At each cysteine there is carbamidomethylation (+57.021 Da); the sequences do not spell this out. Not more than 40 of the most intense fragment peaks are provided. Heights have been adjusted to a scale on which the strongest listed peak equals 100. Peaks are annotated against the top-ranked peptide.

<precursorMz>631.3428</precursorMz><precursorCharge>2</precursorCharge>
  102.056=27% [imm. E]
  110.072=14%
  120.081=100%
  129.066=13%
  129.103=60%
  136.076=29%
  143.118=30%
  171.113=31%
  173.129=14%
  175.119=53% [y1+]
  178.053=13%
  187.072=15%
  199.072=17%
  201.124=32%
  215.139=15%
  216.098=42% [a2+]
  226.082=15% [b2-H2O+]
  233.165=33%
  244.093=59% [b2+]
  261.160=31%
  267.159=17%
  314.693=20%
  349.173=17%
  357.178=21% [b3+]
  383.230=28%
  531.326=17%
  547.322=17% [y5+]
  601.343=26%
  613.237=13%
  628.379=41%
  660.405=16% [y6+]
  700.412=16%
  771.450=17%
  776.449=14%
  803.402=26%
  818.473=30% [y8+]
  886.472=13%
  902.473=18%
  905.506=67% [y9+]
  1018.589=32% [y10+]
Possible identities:
- NELSGTLTGLTR | 99%
Calculated mass: 1260.6674 Da | Error: +2.9 ppm | Precursor neutral mass: 1260.671 Da | Stretches of unproven order: N1-E2, G5-T6, T8-T11

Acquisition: The enzyme used for digestion was trypsin. Acquisition details: instrument Q Exactive, fragmentation HCD.